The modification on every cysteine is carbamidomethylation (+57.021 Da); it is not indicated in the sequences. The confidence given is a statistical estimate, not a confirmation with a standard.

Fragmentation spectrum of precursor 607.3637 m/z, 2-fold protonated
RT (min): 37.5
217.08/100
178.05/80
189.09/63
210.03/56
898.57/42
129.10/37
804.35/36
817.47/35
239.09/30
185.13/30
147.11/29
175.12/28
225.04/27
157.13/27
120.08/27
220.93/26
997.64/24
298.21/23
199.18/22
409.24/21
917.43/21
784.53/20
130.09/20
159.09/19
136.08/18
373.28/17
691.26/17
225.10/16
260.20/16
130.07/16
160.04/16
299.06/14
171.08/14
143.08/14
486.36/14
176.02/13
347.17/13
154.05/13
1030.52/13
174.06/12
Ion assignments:
147.11  y1 +K
260.20  y2 +L
373.28  y3 +L
486.36  y4 +I
784.53  y7 +GQI
898.57  y8 +N
997.64  y9 +V
217.08  b2 +SE
129.10  y1-H2O
130.09  y1-NH3
189.09  a2
Sequence: SEVNGQIILLK (confidence 0.99)
Modifications: none
Precursor error: +4.2 ppm
Backbone bonds with an ion: 7 of 10
Protein: Serine/threonine-protein kinase 31 (STK31, Q9BXU1)
Position in protein: 748-758
Protein's organism: Homo sapiens
Observed mass: 1212.713 Da
Residues the ladder does not order: S1-E2, G5-I7

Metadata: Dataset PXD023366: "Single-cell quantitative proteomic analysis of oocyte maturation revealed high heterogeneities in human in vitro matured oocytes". Origin (species): Homo sapiens. The sample: material: oocyte (single cell); time: germinal vesicle stage; treatment: none (immature). Protein digestion was performed with trypsin. Acquisition details: instrument Q Exactive HF, fragmentation HCD.